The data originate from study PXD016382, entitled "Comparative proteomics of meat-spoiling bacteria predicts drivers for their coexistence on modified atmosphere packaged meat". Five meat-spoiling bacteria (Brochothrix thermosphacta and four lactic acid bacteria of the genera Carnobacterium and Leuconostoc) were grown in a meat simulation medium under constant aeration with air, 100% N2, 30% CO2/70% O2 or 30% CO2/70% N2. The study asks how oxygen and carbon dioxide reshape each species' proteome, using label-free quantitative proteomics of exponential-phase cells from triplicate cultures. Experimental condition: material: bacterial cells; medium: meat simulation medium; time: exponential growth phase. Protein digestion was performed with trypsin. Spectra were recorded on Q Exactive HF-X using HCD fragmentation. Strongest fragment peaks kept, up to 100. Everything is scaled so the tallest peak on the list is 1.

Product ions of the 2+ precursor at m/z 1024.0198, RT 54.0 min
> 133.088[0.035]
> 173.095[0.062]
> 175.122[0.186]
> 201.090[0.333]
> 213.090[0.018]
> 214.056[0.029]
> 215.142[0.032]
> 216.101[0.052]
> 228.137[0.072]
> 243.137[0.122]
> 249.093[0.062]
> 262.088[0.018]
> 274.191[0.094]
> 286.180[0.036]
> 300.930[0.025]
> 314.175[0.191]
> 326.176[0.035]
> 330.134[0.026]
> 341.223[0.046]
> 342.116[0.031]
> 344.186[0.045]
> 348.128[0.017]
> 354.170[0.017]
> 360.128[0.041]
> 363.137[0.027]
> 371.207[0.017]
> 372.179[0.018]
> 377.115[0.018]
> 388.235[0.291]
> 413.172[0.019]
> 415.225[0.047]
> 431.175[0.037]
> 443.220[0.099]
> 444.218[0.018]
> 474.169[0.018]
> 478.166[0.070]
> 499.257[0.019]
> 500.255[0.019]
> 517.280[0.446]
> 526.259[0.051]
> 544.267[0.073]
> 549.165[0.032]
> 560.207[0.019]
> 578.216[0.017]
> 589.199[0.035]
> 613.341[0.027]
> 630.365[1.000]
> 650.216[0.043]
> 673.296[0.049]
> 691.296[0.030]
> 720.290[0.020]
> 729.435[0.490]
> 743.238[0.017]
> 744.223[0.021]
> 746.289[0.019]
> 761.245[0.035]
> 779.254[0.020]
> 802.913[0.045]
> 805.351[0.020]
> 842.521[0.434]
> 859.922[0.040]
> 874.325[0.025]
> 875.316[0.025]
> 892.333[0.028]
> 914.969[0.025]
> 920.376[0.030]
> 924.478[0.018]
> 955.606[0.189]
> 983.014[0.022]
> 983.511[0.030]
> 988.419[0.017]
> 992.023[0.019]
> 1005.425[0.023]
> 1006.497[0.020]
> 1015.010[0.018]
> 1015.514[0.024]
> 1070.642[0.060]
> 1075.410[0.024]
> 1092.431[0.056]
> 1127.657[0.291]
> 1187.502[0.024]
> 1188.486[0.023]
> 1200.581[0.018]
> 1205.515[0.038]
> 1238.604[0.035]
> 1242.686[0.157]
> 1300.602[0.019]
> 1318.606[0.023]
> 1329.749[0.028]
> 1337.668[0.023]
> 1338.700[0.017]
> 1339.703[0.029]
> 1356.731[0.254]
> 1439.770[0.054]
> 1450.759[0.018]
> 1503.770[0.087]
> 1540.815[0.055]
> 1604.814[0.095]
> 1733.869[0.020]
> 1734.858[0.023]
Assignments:
y1 +R 175.122
y2 +V 274.191
y3 +N 388.235
y4 +E 517.280
y5 +L 630.365
y6 +V 729.435
y7 +L 842.521
y8 +I 955.606
y9 +D 1070.642
y10 +G 1127.657
y11 +D 1242.686
y12 +N 1356.731
y13 +M(ox) 1503.770
y14 +T 1604.814
y14²⁺ 802.913
y15 +E 1733.869
b2 +AE 201.090
b3 +I 314.175
b4 +E 443.220
b5 +T 544.267
b7 +M(ox)N 805.351
b8 +D 920.376
b10 +GD 1092.431
b11 +I 1205.515
b12 +L 1318.606
y3-NH3 371.207
y4-NH3 500.255
y5-NH3 613.341
y12-NH3 1339.703
y13-CH4SO 1439.770
y14-CH4SO 1540.815
y16-H2O²⁺ 914.969
b5-H2O 526.259
b6-H2O 673.296
b10-NH3 1075.410
b11-H2O 1187.502
b11-NH3 1188.486
b12-H2O 1300.602
a2 173.095
a3 286.180
a4 415.225
precursor-CH4SO²⁺ 992.023
precursor-H2O²⁺ 1015.010
precursor-NH3²⁺ 1015.514
internal EI-CO 215.142
internal EI 243.137
internal TM(ox) 249.093
internal M(ox)N 262.088
internal IET-H2O 326.176
internal IET 344.186
internal EIE-H2O 354.170
internal TM(ox)N 363.137
internal EIE 372.179
internal M(ox)ND 377.115
internal TM(ox)ND 478.166
y15 iso1 1734.858
Interpretation: AEIETM(ox)NDGDILVLENVR
Match confidence: 99%
Matched intensity: 84% | Backbone bonds with an ion: 16 of 17 | Organism: Brochothrix thermosphacta | Order not fixed by the main ion series: A1-E2